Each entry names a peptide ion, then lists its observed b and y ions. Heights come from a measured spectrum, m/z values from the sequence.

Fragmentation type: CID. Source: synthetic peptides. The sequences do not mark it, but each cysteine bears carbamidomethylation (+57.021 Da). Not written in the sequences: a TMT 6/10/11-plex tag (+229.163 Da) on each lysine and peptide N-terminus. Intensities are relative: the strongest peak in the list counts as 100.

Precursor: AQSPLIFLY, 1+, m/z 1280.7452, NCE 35
429.266 <10> b2+; 516.298 <22> b3+; 613.351 <2> b4+; 726.435 <51> b5+; 765.455 <3> y6+; 839.519 <94> b6+; 980.545 <1> y8+; 986.587 <100> b7+
1099.671 <94> b8+

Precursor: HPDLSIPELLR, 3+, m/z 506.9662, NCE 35
290.158 <8> b3++; 314.195 <36> y5++; 346.700 <16> b4++; 367.229 <10> b1+; 370.737 <3> y6++; 390.216 <24> b5++; 401.287 <4> y3+; 446.758 <18> b6++
495.285 <1> b7++; 530.330 <4> y4+; 576.835 <12> y10++; 579.309 <2> b3+; 627.382 <100> y5+; 692.393 <2> b4+; 740.466 <4> y6+; 779.425 <7> b5+
827.499 <6> y7+; 892.509 <13> b6+; 940.583 <2> y8+

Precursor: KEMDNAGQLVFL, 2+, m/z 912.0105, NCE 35
574.313 <1> b6++; 587.428 <1> b1+; 602.823 <2> b7++; 666.853 <29> b8++; 716.471 <1> b2+; 723.395 <66> b9++; 772.929 <100> b10++; 846.463 <49> b11++
847.511 <10> b3+; 861.483 <2> y8+; 962.538 <7> b4+; 1076.581 <1> b5+; 1147.618 <2> b6+; 1204.640 <2> b7+; 1332.698 <2> b8+; 1445.782 <1> b9+

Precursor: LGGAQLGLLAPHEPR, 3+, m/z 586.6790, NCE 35
175.119 <2> y1+; 269.640 <8> y4++; 272.172 <31> y2+; 318.167 <16> y5++; 343.254 <2> b1+; 353.685 <5> y6++; 400.276 <1> b2+; 401.214 <5> y3+
410.227 <7> y7++; 457.297 <6> b3+; 466.769 <7> y8++; 495.280 <6> y9++; 528.334 <8> b4+; 538.273 <8> y4+; 551.822 <11> y10++; 615.851 <4> y11++
635.326 <100> y5+; 651.370 <4> y12++; 656.393 <32> b5+; 679.881 <11> y13++; 706.363 <48> y6+; 708.391 <9> y14++; 743.933 <69> b13++; 769.477 <9> b6+
792.459 <5> b14++; 819.447 <25> y7+; 826.498 <52> b7+; 932.531 <4> y8+; 939.582 <32> b8+; 989.553 <6> y9+; 1052.667 <6> b9+; 1123.704 <12> b10+

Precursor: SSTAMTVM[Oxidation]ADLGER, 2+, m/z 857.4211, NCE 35
474.267 <100> y4+; 576.319 <14> b4+; 707.360 <14> b5+; 808.407 <14> b6+; 907.476 <14> b7+; 1240.575 <57> b10+

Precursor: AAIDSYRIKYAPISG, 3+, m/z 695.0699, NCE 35
301.207 <3> b1+; 372.244 <4> b2+; 373.208 <4> y4+; 485.328 <4> b3+; 503.780 <3> b7++; 600.355 <52> b4+; 607.309 <1> y6+; 617.379 <1> y9++
687.387 <1> b5+; 738.951 <2> b9++; 742.427 <100> y11++; 799.941 <2> y12++; 820.482 <7> b10++; 850.451 <1> b6+; 856.001 <16> b11++; 892.001 <9> y14++
904.527 <3> b12++; 961.069 <6> b13++; 964.567 <39> y7+; 1077.651 <2> y8+

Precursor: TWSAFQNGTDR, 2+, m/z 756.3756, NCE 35
290.146 <8> y2+; 331.218 <45> b1+; 345.662 <2> y6++; 391.194 <2> y3+; 448.215 <18> y4+; 454.715 <3> y8++; 498.231 <4> y9++; 517.297 <43> b2+
562.258 <47> y5+; 604.329 <42> b3+; 675.366 <84> b4+; 690.317 <14> y6+; 822.435 <60> b5+; 837.385 <26> y7+; 908.422 <38> y8+; 950.493 <48> b6+
995.454 <68> y9+; 1064.536 <20> b7+; 1121.558 <20> b8+; 1181.533 <82> y10+; 1222.605 <17> b9+; 1337.632 <100> b10+